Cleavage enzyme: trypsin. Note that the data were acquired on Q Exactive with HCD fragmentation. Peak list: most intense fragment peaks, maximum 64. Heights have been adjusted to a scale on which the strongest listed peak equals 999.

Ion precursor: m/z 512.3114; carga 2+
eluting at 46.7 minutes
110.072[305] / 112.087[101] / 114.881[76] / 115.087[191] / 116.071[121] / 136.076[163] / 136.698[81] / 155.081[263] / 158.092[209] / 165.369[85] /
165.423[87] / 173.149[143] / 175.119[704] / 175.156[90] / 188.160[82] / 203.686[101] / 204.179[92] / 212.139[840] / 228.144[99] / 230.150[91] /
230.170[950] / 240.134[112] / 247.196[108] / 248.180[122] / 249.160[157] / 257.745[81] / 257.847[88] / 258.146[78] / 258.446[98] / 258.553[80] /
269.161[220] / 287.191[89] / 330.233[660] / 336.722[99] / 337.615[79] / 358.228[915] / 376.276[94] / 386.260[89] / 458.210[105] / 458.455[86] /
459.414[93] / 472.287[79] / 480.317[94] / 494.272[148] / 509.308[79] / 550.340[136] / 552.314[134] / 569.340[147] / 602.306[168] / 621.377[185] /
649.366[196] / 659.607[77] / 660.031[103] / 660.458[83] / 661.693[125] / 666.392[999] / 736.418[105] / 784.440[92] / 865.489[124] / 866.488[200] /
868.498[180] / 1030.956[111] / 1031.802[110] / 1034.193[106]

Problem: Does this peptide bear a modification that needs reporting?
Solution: Yes. Modification(s): a TMT 6/10/11-plex tag on the N-terminus.

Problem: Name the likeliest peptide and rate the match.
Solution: (+229.16)-QPPPSIR, probability 0.98

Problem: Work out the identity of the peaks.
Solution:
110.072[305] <unknown> / 112.087[101] <Imm-R-NH3> / 114.881[76] <unknown> / 115.087[191] <unknown> / 116.071[121] <unknown> / 136.076[163] <unknown> / 136.698[81] <unknown> / 155.081[263] <unknown> / 158.092[209] <y1-NH3> / 165.369[85] <unknown> /
165.423[87] <unknown> / 173.149[143] <unknown> / 175.119[704] <y1> / 175.156[90] <unknown> / 188.160[82] <unknown> / 203.686[101] <unknown> / 204.179[92] <unknown> / 212.139[840] <unknown> / 228.144[99] <unknown> / 230.150[91] <unknown> /
230.170[950] <cleaved tag> / 240.134[112] <unknown> / 247.196[108] <unknown> / 248.180[122] <unknown> / 249.160[157] <unknown> / 257.745[81] <unknown> / 257.847[88] <unknown> / 258.146[78] <unknown> / 258.446[98] <unknown> / 258.553[80] <unknown> /
269.161[220] <unknown> / 287.191[89] <unknown> / 330.233[660] <a1> / 336.722[99] <unknown> / 337.615[79] <unknown> / 358.228[915] <b1> / 376.276[94] <unknown> / 386.260[89] <unknown> / 458.210[105] <unknown> / 458.455[86] <unknown> /
459.414[93] <unknown> / 472.287[79] <y4> / 480.317[94] <unknown> / 494.272[148] <unknown> / 509.308[79] <unknown> / 550.340[136] <unknown> / 552.314[134] <y5-NH3> / 569.340[147] <y5> / 602.306[168] <unknown> / 621.377[185] <unknown> /
649.366[196] <y6-NH3> / 659.607[77] <unknown> / 660.031[103] <unknown> / 660.458[83] <unknown> / 661.693[125] <unknown> / 666.392[999] <y6> / 736.418[105] <b5> / 784.440[92] <unknown> / 865.489[124] <unknown> / 866.488[200] <unknown> /
868.498[180] <unknown> / 1030.956[111] <unknown> / 1031.802[110] <unknown> / 1034.193[106] <unknown>

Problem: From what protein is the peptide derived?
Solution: Protein PRRC2C (Prrc2c, Q3TLH4), residues 1905 to 1911.

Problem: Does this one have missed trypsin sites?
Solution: No missed cleavages.

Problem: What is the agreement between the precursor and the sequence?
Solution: The calculated value is m/z 512.3111, and the resulting error is +0.7 ppm.